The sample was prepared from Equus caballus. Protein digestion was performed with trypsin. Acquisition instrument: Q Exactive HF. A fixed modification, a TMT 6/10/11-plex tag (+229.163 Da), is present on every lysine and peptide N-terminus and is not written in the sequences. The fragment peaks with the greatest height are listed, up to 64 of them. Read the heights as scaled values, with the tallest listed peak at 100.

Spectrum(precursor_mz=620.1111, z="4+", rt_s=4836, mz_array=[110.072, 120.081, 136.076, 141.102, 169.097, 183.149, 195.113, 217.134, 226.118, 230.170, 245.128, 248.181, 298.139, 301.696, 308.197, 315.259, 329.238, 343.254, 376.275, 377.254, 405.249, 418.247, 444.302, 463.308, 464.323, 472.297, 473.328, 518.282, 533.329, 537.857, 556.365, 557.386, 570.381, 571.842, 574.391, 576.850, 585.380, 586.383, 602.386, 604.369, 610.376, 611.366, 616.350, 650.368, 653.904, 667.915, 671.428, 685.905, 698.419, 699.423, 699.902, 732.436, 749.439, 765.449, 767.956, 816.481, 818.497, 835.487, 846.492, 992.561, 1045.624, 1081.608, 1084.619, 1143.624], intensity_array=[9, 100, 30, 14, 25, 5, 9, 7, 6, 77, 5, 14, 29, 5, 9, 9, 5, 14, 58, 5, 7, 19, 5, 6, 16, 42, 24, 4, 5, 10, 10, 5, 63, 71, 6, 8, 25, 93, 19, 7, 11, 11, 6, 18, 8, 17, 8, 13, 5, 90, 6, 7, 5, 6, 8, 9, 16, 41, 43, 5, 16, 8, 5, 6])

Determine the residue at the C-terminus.
Lysine (K)

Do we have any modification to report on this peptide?
The answer is no.

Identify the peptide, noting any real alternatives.
IEINFPAEYPFKPPK (99%)

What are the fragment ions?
{"y1": 376.275, "y2": 473.328, "y3": 570.381, "y4^2": 464.323, "y5^2": 537.857, "y6^2": 586.383, "y7^2": 667.915, "y8^2": 732.436, "y9^2": 767.956, "y10^2": 816.481, "b1": 343.254, "b2": 472.297, "b3": 585.380, "b4": 699.423, "b5": 846.492, "b8": 1143.624, "a1": 315.259, "a2": 444.302, "a3": 557.386, "a4": 671.428, "a5": 818.497, "int PA-CO": 141.102, "int PA": 169.097, "int PP": 195.113, "int FP-CO": 217.134, "int FP": 245.128, "int PAE": 298.139, "int PFK": 602.386, "int YPFK": 765.449, "immonium F": 120.081, "immonium Y": 136.076, "cleaved tag": 230.170}

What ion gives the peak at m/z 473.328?
The ion y2 accounts for m/z 473.328: the last 2 residues (PK), charge 1+.